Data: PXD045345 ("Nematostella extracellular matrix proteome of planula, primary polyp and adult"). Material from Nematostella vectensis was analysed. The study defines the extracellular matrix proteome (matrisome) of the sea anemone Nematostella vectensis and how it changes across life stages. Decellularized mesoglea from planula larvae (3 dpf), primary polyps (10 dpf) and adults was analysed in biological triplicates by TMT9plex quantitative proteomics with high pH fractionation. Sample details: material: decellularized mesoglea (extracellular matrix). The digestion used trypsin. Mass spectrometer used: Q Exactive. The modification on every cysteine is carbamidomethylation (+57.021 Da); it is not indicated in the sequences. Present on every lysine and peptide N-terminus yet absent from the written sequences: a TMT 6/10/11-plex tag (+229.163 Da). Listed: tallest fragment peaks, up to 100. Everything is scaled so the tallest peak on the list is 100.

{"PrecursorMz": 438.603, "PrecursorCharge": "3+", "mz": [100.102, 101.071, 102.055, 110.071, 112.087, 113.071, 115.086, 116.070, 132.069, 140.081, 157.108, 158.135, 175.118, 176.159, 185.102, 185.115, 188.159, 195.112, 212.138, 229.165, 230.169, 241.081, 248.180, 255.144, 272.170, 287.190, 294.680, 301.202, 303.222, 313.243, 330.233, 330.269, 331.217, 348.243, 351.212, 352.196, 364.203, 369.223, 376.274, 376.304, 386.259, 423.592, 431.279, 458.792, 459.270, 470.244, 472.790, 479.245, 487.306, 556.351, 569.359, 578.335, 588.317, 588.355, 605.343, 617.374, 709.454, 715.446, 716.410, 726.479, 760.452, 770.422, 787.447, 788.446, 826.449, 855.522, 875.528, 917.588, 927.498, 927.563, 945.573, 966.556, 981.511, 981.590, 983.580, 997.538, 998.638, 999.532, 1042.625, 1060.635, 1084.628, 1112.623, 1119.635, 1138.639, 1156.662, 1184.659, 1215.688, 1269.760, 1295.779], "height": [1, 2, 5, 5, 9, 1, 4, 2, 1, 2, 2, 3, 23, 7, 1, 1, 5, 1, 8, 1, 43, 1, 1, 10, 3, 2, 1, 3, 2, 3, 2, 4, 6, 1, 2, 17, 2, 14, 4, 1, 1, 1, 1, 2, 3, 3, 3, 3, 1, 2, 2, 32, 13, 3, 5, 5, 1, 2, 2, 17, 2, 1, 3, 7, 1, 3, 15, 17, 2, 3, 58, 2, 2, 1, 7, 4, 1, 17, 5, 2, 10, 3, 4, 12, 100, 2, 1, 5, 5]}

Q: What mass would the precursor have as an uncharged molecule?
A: Take the m/z, subtract 1.00728, multiply what remains by 3, and you get 1312.787 Da.

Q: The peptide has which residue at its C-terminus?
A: Arginine, R.

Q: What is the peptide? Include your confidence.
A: {"TQEKPPR": 0.99}

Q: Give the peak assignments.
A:
| m/z | ion |
|---|---|
| 101.071 | immonium Q |
| 102.055 | immonium E |
| 112.087 | immonium R-NH3 |
| 157.108 | y_1-H2O |
| 175.118 | y_1 |
| 185.115 | y_3++ |
| 230.169 | cleaved tag |
| 255.144 | y_2-NH3 |
| 272.170 | y_2 |
| 303.222 | a_1 |
| 331.217 | b_1 |
| 351.212 | y_3-H2O |
| 352.196 | y_3-NH3 |
| 369.223 | y_3 |
| 431.279 | a_2 |
| 459.270 | b_2 |
| 588.317 | b_3 |
| 709.454 | y_4-NH3 |
| 726.479 | y_4 |
| 855.522 | y_5 |
| 927.563 | b_4-H2O |
| 945.573 | b_4 |
| 966.556 | y_6-NH3 |
| 983.580 | y_6 |
| 1042.625 | b_5 |

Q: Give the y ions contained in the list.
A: y1, y2, y3, y4, y5 and y6.

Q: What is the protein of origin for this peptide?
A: Spectrin beta chain (NEMVEDRAFT_v1g165235, A7S1C0), residues 318 to 324.

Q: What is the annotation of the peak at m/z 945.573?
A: m/z 945.573, ion b_4, the first 4 residues (TQEK), charge 1+.

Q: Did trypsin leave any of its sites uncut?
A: There are none.